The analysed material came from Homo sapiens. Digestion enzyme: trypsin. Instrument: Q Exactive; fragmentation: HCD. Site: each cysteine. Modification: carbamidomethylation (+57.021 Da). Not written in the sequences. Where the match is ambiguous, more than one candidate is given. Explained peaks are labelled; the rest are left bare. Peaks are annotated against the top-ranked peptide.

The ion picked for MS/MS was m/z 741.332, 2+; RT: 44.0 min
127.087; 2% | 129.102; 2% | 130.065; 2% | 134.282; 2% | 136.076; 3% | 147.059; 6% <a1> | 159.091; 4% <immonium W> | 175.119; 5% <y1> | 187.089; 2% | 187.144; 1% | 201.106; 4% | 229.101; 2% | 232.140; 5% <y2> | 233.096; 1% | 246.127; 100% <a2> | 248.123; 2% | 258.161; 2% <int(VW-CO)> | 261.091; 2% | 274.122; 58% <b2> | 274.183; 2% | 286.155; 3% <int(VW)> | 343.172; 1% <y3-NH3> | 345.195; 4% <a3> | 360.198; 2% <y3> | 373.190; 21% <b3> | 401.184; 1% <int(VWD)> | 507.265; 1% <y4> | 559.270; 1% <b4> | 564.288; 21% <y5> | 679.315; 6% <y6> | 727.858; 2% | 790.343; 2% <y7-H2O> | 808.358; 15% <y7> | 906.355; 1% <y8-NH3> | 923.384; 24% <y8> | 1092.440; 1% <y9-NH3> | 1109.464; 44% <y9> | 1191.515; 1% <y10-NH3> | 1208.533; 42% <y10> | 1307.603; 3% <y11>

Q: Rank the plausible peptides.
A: [+43.0058]-MVVWDEDGFQGR
ID confidence: 85%
Next best: -